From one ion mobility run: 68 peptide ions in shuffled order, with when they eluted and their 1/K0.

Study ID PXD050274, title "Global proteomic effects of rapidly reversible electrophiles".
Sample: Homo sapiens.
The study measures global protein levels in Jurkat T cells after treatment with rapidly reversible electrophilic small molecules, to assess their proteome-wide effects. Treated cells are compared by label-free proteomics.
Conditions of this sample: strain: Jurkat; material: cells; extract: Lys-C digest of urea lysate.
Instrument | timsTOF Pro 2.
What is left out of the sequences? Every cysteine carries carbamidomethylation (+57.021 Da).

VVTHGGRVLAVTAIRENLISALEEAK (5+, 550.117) RT 39.9 min; 1/K0 = 0.890
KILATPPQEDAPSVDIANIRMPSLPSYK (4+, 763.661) RT 39.3 min; 1/K0 = 0.955
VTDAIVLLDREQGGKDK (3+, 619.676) RT 28.2 min; 1/K0 = 0.876
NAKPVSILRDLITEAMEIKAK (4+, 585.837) RT 46.9 min; 1/K0 = 0.827
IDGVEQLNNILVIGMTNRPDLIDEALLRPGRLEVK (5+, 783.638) RT 48.9 min; 1/K0 = 0.975
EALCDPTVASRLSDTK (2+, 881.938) RT 26.7 min; 1/K0 = 1.123
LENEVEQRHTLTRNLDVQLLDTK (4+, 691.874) RT 30.2 min; 1/K0 = 0.908
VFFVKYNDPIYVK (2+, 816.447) RT 35.1 min; 1/K0 = 1.067
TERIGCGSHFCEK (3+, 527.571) RT 17.0 min; 1/K0 = 0.776
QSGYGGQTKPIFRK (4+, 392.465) RT 18.7 min; 1/K0 = 0.711
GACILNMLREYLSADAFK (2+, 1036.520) RT 51.6 min; 1/K0 = 1.241
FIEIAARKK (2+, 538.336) RT 19.4 min; 1/K0 = 0.878
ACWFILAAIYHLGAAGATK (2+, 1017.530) RT 51.0 min; 1/K0 = 1.261
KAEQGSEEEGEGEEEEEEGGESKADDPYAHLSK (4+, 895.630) RT 21.0 min; 1/K0 = 0.993
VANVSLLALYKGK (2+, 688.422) RT 33.8 min; 1/K0 = 1.005
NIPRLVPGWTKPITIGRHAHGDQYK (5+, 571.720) RT 28.4 min; 1/K0 = 0.876
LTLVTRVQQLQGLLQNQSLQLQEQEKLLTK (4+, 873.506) RT 46.1 min; 1/K0 = 1.063
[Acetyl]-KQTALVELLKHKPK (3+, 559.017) RT 28.4 min; 1/K0 = 0.858
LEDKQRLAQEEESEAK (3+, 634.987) RT 17.7 min; 1/K0 = 0.861
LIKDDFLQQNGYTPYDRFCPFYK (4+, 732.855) RT 38.6 min; 1/K0 = 0.926
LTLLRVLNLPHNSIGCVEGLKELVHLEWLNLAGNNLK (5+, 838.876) RT 50.7 min; 1/K0 = 1.061
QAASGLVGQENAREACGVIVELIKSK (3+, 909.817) RT 39.7 min; 1/K0 = 1.125
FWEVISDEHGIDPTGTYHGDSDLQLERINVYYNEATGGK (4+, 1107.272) RT 41.0 min; 1/K0 = 1.028
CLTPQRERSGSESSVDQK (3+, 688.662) RT 14.8 min; 1/K0 = 0.861
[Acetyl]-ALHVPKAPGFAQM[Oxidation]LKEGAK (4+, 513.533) RT 30.4 min; 1/K0 = 0.835
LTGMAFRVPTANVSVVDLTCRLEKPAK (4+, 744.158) RT 38.7 min; 1/K0 = 0.945
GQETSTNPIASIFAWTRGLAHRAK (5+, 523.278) RT 44.5 min; 1/K0 = 0.812
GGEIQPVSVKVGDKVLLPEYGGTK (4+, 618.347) RT 33.2 min; 1/K0 = 0.905
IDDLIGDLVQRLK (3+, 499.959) RT 46.0 min; 1/K0 = 0.799
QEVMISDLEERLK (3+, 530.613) RT 35.1 min; 1/K0 = 0.786
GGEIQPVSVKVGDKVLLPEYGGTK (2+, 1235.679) RT 33.1 min; 1/K0 = 1.263
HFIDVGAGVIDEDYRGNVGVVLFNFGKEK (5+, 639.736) RT 42.6 min; 1/K0 = 0.927
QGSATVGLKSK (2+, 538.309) RT 14.5 min; 1/K0 = 0.840
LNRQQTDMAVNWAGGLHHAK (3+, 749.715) RT 26.1 min; 1/K0 = 0.980
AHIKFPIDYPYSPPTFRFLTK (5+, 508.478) RT 39.6 min; 1/K0 = 0.792
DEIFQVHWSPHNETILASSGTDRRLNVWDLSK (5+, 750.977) RT 39.1 min; 1/K0 = 0.972
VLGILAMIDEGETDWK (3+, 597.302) RT 50.9 min; 1/K0 = 0.837
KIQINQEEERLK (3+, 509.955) RT 20.6 min; 1/K0 = 0.792
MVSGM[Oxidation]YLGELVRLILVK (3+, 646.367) RT 52.9 min; 1/K0 = 0.878
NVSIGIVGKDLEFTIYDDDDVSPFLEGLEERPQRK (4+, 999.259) RT 46.3 min; 1/K0 = 1.050
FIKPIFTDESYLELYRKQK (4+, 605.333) RT 35.2 min; 1/K0 = 0.837
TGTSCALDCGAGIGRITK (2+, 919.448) RT 26.3 min; 1/K0 = 1.142
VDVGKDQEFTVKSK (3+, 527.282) RT 20.5 min; 1/K0 = 0.823
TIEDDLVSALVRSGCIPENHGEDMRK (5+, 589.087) RT 40.2 min; 1/K0 = 0.824
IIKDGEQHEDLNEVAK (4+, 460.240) RT 19.7 min; 1/K0 = 0.802
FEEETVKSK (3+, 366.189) RT 15.3 min; 1/K0 = 0.718
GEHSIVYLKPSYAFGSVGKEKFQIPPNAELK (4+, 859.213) RT 34.5 min; 1/K0 = 1.031
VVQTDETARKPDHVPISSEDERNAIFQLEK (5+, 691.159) RT 29.2 min; 1/K0 = 0.942
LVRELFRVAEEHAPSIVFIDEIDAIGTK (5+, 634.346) RT 46.7 min; 1/K0 = 0.886
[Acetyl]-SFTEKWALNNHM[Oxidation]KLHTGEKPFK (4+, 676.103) RT 27.1 min; 1/K0 = 0.898
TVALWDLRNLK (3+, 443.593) RT 37.0 min; 1/K0 = 0.746
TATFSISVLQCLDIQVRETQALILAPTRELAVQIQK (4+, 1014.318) RT 56.0 min; 1/K0 = 1.159
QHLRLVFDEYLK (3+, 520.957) RT 33.8 min; 1/K0 = 0.835
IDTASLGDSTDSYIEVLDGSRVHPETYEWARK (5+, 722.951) RT 38.1 min; 1/K0 = 0.918
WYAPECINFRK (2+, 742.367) RT 31.1 min; 1/K0 = 0.993
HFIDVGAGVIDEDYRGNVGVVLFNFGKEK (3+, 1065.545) RT 42.5 min; 1/K0 = 1.250
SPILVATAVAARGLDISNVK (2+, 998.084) RT 41.2 min; 1/K0 = 1.264
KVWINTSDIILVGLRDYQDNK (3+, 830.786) RT 41.8 min; 1/K0 = 1.027
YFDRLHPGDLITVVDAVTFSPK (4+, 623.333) RT 45.7 min; 1/K0 = 0.902
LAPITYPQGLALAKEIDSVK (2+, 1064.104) RT 41.2 min; 1/K0 = 1.242
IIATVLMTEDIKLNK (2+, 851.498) RT 37.6 min; 1/K0 = 1.134
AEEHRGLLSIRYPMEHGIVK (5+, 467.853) RT 28.5 min; 1/K0 = 0.756
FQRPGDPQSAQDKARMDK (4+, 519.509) RT 17.1 min; 1/K0 = 0.824
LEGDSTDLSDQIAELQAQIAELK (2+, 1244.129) RT 51.0 min; 1/K0 = 1.267
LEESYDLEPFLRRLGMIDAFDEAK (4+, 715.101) RT 48.3 min; 1/K0 = 0.790
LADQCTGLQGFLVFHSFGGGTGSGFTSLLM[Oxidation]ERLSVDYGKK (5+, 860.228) RT 47.1 min; 1/K0 = 1.026
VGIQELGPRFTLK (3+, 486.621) RT 34.4 min; 1/K0 = 0.758
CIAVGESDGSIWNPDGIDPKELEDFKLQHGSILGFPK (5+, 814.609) RT 43.9 min; 1/K0 = 1.012